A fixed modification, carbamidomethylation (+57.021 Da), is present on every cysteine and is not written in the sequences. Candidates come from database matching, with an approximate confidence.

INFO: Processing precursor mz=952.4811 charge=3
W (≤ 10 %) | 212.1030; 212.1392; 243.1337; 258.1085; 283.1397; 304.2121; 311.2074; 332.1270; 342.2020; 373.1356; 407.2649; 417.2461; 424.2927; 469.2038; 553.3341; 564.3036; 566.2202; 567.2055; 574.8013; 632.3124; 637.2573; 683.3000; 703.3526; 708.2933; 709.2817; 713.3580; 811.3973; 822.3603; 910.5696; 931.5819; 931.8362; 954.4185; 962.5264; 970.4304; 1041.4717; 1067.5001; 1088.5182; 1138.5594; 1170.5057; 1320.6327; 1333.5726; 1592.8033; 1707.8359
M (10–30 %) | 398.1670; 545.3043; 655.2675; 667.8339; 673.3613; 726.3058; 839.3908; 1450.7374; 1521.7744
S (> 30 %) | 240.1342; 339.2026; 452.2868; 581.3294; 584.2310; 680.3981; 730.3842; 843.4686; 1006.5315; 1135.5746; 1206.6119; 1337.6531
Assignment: (+26.02)-VNVIEVPNADADAALMAEYIGQQLER [high]
Modifications: an acetaldehyde adduct on the N-terminus
Calculated monoisotopic mass: 2854.4171 Da
Intensity explained: 83%
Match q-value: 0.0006
Source protein: Small ribosomal subunit protein uS3 (rpsC, P73314)
Neutral mass: 2854.421 Da
Labelled peaks: 417.2461 y3, 545.3043 y4, 673.3613 y5, 730.3842 y6, 843.4686 y7, 1006.5315 y8, 1135.5746 y9, 1206.6119 y10, 1337.6531 y11, 1450.7374 y12, 1521.7744 y13, 1592.8033 y14, 1707.8359 y15, 1088.5182 y20(2+), 240.1342 b2, 339.2026 b3, 452.2868 b4, 581.3294 b5, 680.3981 b6, 962.5264 b9, 713.3580 y6-NH3, 1320.6327 y11-NH3, 564.3036 b5-NH3, 212.1392 a2, 311.2074 a3, 424.2927 a4, 553.3341 a5, 212.1030 int(PN), 243.1337 int(IE), 258.1085 int(ADA), 283.1397 int(PNA), 332.1270 int(MAE), 342.2020 int(VIE), 373.1356 int(ADAD), 398.1670 int(PNAD), 469.2038 int(PNADA), 584.2310 int(PNADAD)

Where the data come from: Species sampled: Synechocystis sp. PCC 6803 substr. GT-I. The sample: strain: PCC 6803 substrain GT-I; material: cells; medium: BG-11; setting: turbidostat photobioreactor, artificial day-night light regime, 7% CO2. The peptides come from proteins digested with trypsin. Run on Q Exactive HF, fragmented with HCD.